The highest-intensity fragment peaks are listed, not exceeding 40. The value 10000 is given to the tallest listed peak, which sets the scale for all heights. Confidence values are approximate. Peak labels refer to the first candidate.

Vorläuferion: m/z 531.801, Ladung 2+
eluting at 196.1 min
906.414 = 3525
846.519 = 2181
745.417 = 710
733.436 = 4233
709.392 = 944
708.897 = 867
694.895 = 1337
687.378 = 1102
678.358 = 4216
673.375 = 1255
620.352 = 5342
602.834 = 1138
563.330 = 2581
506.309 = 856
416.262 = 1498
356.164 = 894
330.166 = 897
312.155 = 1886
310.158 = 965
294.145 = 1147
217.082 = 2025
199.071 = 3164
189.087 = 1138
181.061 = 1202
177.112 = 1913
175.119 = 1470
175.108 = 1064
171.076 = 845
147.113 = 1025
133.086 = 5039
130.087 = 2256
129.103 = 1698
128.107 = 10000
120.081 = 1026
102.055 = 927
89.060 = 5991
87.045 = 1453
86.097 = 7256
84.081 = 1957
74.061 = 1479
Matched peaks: imm(L/I) (86.10), y5 (620.35), y6 (733.44), b2-H2O (199.07), y7 (846.52), b2 (217.08), b3-H2O (312.16), y1 (175.12), a2 (189.09), imm(F) (120.08), a1 (102.06), b3 (330.17), y4 (506.31)
Possible identities:
1. (ac)-SSLINALFR | leaning
Measured neutral mass: 1061.587 Da

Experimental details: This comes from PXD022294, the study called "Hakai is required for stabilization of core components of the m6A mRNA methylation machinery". Sample species: Drosophila melanogaster. Experimental condition: strain: S2R+; material: cells; genotype: control knockdown (lacZ dsRNA). enzyme=trypsin. Precursors were fragmented using HCD; instrument: Q Exactive Plus.